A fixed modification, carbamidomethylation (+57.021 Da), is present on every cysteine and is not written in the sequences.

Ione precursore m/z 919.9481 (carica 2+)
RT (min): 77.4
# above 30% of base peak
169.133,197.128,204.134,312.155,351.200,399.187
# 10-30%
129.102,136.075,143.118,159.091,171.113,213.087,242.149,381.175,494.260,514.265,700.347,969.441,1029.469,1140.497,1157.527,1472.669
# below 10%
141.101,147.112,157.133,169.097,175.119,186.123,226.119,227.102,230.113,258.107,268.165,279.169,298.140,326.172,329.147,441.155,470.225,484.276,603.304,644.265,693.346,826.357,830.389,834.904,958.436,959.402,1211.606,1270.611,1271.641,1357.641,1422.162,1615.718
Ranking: {"VAPVDSIQAEEWYFGK": 0.99}
Modifications: none | Matched intensity: 55% | Cleavages seen: 13 of 15 | Precursor neutral mass: 1837.882 Da | Stretches of unproven order: V1-A2
Assigned peaks:
mz,ion
129.102,y1-H2O
136.075,Y immonium
143.118,a2
147.112,y1
159.091,W immonium
171.113,b2
186.123,y2-H2O
204.134,y2
268.165,b3
312.155,internal PVD
329.147,internal QAE
351.200,y3
399.187,internal PVDS
514.265,y4
700.347,y5
834.904,y14^2
958.436,y7
1029.469,y8
1140.497,y9-NH3
1157.527,y9
1270.611,y10
1357.641,y11
1472.669,y12

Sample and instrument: Sample from Homo sapiens. Sample conditions: clinical group: rheumatoid arthritis; material: CD14+ monocytes; treatment: tocilizumab; time: 4 months; method: LC-MS/MS Q Exactive. The spectra were recorded with HCD fragmentation.